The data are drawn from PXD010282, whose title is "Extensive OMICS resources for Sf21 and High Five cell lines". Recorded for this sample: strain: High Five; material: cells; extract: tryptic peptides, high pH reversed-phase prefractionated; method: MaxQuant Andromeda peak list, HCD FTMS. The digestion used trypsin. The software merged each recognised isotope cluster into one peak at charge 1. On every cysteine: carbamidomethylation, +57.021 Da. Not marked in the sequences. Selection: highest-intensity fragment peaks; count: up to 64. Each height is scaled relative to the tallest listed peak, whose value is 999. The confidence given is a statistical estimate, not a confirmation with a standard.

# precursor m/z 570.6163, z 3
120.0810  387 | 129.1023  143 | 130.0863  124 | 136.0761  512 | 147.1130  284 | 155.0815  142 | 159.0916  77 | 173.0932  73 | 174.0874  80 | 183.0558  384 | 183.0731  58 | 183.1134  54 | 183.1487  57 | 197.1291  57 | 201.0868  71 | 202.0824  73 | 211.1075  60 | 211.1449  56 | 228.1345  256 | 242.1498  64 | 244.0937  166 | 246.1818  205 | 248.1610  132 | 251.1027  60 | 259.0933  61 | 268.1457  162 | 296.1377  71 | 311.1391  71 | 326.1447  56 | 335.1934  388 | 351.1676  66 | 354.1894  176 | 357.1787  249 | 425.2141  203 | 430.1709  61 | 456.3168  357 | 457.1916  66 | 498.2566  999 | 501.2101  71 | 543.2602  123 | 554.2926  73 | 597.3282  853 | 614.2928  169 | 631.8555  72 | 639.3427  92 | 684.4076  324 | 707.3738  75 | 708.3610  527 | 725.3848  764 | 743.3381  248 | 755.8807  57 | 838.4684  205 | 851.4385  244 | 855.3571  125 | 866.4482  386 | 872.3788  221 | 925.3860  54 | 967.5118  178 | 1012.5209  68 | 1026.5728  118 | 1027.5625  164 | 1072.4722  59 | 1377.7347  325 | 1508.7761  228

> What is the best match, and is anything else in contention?
LNEWAEELQVYSTK
Assignment confidence: firm, 99%

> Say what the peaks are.
y1 = 147.1130, y2 = 248.1610, y3 = 335.1934, y4 = 498.2566, y5 = 597.3282, y6 = 725.3848, y7 = 838.4684, y8 = 967.5118, b2 = 228.1345, b3 = 357.1787, b4 = 543.2602, b5 = 614.2928, b6 = 743.3381, b7 = 872.3788, y1-H2O = 129.1023, y1-NH3 = 130.0863, y6-H2O = 707.3738, y6-NH3 = 708.3610, y6-H2O²⁺ = 354.1894, b2-NH3 = 211.1075, b7-NH3 = 855.3571, int. AE-CO = 173.0932, int. AE = 201.0868, int. LQ = 242.1498, int. NE = 244.0937, int. YS = 251.1027, int. EE = 259.0933, int. NEW = 430.1709, int. NEWA = 501.2101, immonium Y = 136.0761

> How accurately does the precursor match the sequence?
The calculated m/z equals 570.6175; accordingly, the error equals -2.2 ppm.

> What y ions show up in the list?
y1, y2, y3, y4, y5, y6, y7 and y8.

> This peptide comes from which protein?
Ras-related protein Rab-18A (LOC113496589, A0A7E5VTR7, Trichoplusia ni), residues 100 to 113.